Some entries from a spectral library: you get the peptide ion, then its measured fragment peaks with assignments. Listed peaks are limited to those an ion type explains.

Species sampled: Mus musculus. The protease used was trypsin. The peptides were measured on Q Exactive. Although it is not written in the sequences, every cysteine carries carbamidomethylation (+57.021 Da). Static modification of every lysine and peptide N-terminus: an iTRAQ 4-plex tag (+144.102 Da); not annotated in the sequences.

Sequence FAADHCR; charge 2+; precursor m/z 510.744
110.07 16 imm(H)
145.11 56 tag ion
175.12 53 y(1)
292.18 12 b(1)
318.12 11 y(2)-17
434.25 10 b(3)
455.18 15 y(3)-17
472.21 100 y(3)
549.28 43 b(4)
658.27 11 y(5)
729.31 43 y(6)
Posterior probability: 0.99

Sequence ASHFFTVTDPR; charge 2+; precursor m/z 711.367
110.07 3 imm(H)
112.09 1 imm(R-17)
145.11 3 tag ion
158.09 2 y(1)-17
175.12 22 y(1)
188.15 2 a(1)
197.10 1 internal SH-28
216.15 3 b(1)
225.10 3 internal SH
254.16 4 y(2)-18
255.15 9 y(2)-17
272.17 100 y(2)
285.13 2 internal HF
303.18 3 b(2)
372.17 2 internal SHF
412.24 10 a(3)
422.23 3 b(3)-18
440.24 13 b(3)
559.31 8 a(4)
587.31 10 b(4)
706.38 2 a(5)
734.38 4 b(5)
817.41 8 b(6)-18
835.43 2 b(6)
916.48 2 b(7)-18
982.50 2 y(8)
1150.56 2 b(9)
Posterior probability: 0.99

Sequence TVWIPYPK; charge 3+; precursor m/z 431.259
136.08 32 imm(Y)
145.11 13 tag ion
159.09 9 imm(W)
194.64 6 y(2)(2+)
218.16 4 a(1)
246.16 15 b(1)
291.21 46 y(1)
317.23 5 a(2)
345.23 36 b(2)
388.27 100 y(2)
503.31 24 a(3)
531.30 40 b(3)
551.33 6 y(3)
616.40 4 a(4)
644.39 17 b(4)
Posterior probability: 0.99

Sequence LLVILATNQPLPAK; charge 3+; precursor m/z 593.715
101.07 3 imm(Q)
145.11 4 tag ion
183.15 12 internal PL-28
198.09 3 internal TN-18
211.14 6 internal PL
216.10 6 internal TN
230.16 11 y(3)(2+)
243.11 5 internal NQ
258.19 5 b(1)
291.21 36 y(1)
344.16 3 internal TNQ
362.25 16 y(2)
371.28 14 b(2)
441.29 2 y(3)-18
442.35 8 a(3)
459.30 100 y(3)
470.35 53 b(3)
555.44 4 a(4)
572.39 9 y(4)
583.43 52 b(4)
669.44 24 y(5)
696.52 29 b(5)
767.55 13 b(6)
780.47 5 y(6)-17
850.59 6 b(7)-18
Posterior probability: 0.99

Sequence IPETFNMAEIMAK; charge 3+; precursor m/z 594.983
104.05 16 imm(M)
120.08 45 imm(F)
145.11 34 tag ion
258.19 14 b(1)
262.12 8 internal FN
291.21 100 y(1)
362.25 54 y(2)
493.29 49 y(3)
567.33 9 b(4)-18
585.34 14 b(4)
589.26 10 internal PETFN
606.38 18 y(4)
732.41 15 b(5)
846.45 53 b(6)
Posterior probability: 0.99

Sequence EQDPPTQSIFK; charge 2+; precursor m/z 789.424
145.11 39 tag ion
244.09 10 internal QD
246.16 20 a(1)
274.15 33 b(1)
291.21 54 y(1)
296.16 7 internal PPT
402.21 22 b(2)
424.22 12 internal PPTQ
438.28 53 y(2)
499.23 8 b(3)-18
511.25 17 internal PPTQS
517.24 100 b(3)
531.31 9 y(8)(2+)
551.37 12 y(3)
624.34 9 internal PPTQSI
638.40 18 y(4)
749.43 7 y(5)-17
867.51 9 y(6)
964.56 21 y(7)
1061.61 48 y(8)
Posterior probability: 0.99